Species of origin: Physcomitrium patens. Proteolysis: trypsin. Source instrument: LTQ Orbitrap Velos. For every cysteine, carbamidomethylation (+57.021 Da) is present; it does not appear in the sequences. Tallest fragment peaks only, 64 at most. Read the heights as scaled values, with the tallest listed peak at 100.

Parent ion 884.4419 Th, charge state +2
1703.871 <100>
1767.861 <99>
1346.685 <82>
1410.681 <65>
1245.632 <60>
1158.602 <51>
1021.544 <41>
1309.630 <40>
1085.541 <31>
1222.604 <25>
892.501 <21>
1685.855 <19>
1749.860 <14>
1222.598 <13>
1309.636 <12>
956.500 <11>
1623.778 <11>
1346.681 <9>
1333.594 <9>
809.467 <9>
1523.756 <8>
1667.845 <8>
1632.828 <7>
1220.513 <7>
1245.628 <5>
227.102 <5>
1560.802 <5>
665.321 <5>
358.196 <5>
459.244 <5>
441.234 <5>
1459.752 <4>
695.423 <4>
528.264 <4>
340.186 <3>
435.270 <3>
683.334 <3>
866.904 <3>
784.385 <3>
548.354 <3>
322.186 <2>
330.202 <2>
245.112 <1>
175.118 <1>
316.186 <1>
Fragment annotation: 175.118 y1; 322.186 y2; 435.270 y3; 548.354 y4; 695.423 y5; 809.467 y6; 956.500 y7; 1085.541 y8; 1222.604 y9; 1309.636 y10; 1410.681 y11; 1523.756 y12; 245.112 b2; 358.196 b3; 459.244 b4; 683.334 b6; 1220.513 b10; 1333.594 b11; 892.501 y7-CH4SO; 1021.544 y8-CH4SO; 1158.602 y9-CH4SO; 1245.632 y10-CH4SO; 1346.681 y11-CH4SO; 227.102 b2-H2O; 340.186 b3-H2O; 441.234 b4-H2O; 528.264 b5-H2O; 665.321 b6-H2O; 330.202 a3; 1767.861 prec; 316.186 internal TIT
Candidate: [Acetyl]-TTITSHEM[Oxidation]NFLIFR [0.99]
Backbone bonds with an ion: 12 of 13
Protein's organism: Physcomitrium patens
Measured neutral mass: 1766.869 Da